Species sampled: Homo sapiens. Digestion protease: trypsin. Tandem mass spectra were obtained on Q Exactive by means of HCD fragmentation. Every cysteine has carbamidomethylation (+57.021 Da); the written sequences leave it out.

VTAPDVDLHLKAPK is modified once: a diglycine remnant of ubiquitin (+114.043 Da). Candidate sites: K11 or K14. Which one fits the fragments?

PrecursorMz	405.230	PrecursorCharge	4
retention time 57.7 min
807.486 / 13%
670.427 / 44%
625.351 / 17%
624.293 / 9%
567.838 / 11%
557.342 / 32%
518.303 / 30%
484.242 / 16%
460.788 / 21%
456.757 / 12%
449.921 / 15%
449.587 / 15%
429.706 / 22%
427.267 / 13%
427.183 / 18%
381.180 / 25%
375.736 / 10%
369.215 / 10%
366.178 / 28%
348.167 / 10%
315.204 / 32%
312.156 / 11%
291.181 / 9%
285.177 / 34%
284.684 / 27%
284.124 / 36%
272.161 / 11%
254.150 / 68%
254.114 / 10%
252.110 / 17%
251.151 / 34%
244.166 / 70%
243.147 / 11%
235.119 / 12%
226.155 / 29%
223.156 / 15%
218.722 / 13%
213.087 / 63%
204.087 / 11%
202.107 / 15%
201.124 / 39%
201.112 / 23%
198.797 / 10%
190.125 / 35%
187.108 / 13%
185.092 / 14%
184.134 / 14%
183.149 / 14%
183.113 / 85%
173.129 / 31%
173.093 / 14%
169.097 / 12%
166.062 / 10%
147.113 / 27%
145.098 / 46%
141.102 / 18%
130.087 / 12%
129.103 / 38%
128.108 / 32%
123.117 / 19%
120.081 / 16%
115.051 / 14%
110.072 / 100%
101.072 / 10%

y1 at 147.113 and y3 at 315.204 will fit K11 but will not fit K14. The modification is on K11: VTAPDVDLHLK[GG]APK.

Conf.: almost certain, 99%
Annotation: 110.07 [imm H], 129.10 [y1-H2O], 130.09 [y1-NH3], 141.10 [int AP-CO], 145.10 [int TA-CO], 147.11 [y1], 169.10 [int AP], 173.09 [int TA], 173.13 [a2], 183.11 [b2-H2O], 185.09 [int PD-CO], 201.12 [b2], 213.09 [int PD], 223.16 [int LH-CO], 226.16 [y2-H2O], 244.17 [y2], 251.15 [int LH], 254.15 [b3-H2O], 272.16 [b3], 284.12 [int APD], 312.16 [int PDV], 315.20 [y3], 366.18 [int DLH], 369.22 [b4], 427.18 [int PDVD], 427.27 [int LK[GG]A], 449.59 [y11^3], 449.92 [y11^3 M+1], 460.79 [y7^2], 484.24 [b5], 518.30 [y8^2], 557.34 [y4], 567.84 [y9^2], 625.35 [y10^2], 670.43 [y5], 807.49 [y6]